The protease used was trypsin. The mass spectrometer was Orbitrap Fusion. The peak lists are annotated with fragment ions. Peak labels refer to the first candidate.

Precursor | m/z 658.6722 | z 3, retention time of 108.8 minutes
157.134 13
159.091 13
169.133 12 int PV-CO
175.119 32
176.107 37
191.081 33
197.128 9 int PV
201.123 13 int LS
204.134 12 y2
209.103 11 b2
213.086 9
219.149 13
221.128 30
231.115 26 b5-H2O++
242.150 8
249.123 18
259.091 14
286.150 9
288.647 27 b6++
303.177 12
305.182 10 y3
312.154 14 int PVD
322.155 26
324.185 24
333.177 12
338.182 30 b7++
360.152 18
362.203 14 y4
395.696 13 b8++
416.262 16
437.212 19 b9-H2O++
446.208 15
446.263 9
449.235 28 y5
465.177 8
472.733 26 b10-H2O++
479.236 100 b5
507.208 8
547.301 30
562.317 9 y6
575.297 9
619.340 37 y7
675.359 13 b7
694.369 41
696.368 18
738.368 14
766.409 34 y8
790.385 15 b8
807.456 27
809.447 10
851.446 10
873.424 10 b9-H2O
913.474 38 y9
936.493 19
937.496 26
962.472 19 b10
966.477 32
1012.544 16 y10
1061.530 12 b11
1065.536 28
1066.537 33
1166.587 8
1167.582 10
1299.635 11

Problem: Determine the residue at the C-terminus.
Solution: Residue: lysine (K).

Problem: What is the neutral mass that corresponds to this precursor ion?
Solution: Subtract 1.00728 from the m/z and multiply the result by 3: 1972.995 Da.

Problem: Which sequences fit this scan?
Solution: HAVGNPVDTAVFFGLSGTGK 99%

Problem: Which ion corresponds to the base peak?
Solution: What appears at m/z 479.236 is b5, namely the first 5 residues (HAVGN), charge 1+.